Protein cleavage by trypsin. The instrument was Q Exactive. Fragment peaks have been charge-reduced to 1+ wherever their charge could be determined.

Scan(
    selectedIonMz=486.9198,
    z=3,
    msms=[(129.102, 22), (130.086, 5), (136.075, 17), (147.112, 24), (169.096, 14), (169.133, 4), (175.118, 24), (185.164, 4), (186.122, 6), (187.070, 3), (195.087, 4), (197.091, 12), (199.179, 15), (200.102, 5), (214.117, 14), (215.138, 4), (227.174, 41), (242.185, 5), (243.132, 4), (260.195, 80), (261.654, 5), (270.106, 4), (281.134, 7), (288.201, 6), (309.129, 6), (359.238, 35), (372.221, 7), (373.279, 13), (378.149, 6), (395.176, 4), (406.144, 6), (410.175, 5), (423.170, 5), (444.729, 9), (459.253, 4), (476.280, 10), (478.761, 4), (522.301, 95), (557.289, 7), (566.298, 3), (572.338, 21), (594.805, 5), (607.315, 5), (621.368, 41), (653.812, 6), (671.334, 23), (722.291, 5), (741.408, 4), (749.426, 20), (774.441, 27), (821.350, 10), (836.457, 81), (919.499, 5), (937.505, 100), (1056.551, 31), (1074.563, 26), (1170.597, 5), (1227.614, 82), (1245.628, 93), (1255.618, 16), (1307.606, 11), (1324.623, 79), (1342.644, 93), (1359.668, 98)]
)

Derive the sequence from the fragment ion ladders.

Precursor record: m/z 486.9198 | charge 3+ | neutral mass 1457.738 Da.

y-ion series, C-terminus onward, starting at 19.018 (water plus a proton):
y1 175.118: +156.100 = R
y2 288.201: +113.083 = L/I
y3 359.238: +71.037 = A
y4 522.301: +163.063 = Y
y5 621.368: +99.067 = V
y6 749.426: +128.058 = Q
y7 836.457: +87.031 = S
y8 937.505: +101.048 = T
y9 1074.563: +137.058 = H
y(n) 1245.628: +171.065 = a gap consistent with G + N
y(n) 1359.668: +114.040 = N
Interval from the last y ion to the full peptide (MH+): 99.08 = V

Result: VN<171.065>HTSQVYALR, incomplete where a mass is shown. Any L could be I.

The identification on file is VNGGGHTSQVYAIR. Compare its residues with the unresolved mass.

171.065: GGG, 171.064 by calculation
The peptide's calculated mass is 1457.738 Da.

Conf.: near certain, 99%
Ions assigned: y1 at 175.118, y2 at 288.201, y3 at 359.238, y4 at 522.301, y4^2 at 261.654, y5 at 621.368, y6 at 749.426, y7 at 836.457, y8 at 937.505, y9 at 1074.563, y10^2 at 566.298, y11^2 at 594.805, y12 at 1245.628, y13 at 1359.668, b2 at 214.117, y8-H2O at 919.499, y9-H2O at 1056.551, y10-H2O^2 at 557.289, y11-H2O at 1170.597, y12-H2O at 1227.614, y13-NH3 at 1342.644, y13-H2O^2 at 671.334, b2-NH3 at 197.091, b9-NH3 at 821.350, a2 at 186.122, int GH at 195.087, int GGGH at 309.129, immonium Y at 136.075